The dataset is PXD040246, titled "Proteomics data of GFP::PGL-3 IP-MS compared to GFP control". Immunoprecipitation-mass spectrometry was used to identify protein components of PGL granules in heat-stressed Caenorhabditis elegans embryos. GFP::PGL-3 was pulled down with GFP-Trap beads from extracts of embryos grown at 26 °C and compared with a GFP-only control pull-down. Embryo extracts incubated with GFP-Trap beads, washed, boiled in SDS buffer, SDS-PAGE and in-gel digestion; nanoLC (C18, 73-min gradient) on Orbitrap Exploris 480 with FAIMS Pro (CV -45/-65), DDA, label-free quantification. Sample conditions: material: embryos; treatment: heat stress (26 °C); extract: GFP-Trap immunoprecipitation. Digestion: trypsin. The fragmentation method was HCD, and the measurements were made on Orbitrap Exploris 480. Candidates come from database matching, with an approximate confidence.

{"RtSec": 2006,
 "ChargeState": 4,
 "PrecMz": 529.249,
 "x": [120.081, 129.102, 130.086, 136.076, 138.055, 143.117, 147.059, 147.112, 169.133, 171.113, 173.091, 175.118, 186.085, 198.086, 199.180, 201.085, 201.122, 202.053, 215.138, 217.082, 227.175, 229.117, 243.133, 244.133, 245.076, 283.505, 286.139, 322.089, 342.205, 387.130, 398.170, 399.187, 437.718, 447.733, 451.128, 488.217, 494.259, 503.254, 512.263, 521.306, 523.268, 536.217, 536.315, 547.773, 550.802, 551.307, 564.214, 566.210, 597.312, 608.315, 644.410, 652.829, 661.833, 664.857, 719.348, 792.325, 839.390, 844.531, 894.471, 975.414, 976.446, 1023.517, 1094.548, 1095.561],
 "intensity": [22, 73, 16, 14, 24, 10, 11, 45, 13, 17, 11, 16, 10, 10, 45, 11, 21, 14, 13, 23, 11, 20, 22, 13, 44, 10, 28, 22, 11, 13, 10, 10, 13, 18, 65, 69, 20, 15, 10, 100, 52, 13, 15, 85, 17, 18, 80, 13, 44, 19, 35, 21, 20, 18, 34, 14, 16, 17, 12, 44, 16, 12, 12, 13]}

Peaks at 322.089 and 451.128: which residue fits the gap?
The match is glutamate (E): gap 129.039, residue mass 129.043.

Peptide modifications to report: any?
Yes. Modification list: propionamide on C1 and oxidation on M2.

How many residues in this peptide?
17 residues long.

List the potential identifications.
  C[Propionamide]M[Oxidation]ELIDEVAEDKDNFKK (prob. 0.90)

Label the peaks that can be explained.
120.081: Imm-F, 129.102: y(1)-H2O, 130.086: y(1)-NH3, 147.059: a(1), 147.112: y(1), 322.089: b(2), 342.205: int(LID), 387.130: b(3)-CH4SO, 447.733: y(7)^2, 451.128: b(3), 503.254: y(8)-H2O^2, 512.263: y(8)^2, 536.217: a(4), 536.315: y(4), 547.773: y(9)^2, 564.214: b(4), 597.312: y(10)^2, 652.829: y(11)-H2O^2, 661.833: y(11)^2, 719.348: y(12)^2, 792.325: b(6), 894.471: y(7), 1023.517: y(8), 1094.548: y(9), 1095.561: y(9) isotope

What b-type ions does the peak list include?
b2, b3, b4 and b6.

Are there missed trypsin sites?
It contains 2, located after K12 and K16.

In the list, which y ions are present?
y1, y4, y7, y8, y9, y10, y11 and y12.

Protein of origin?
Heat shock protein 90 (hsp-90, Q18688), residues 391 to 407.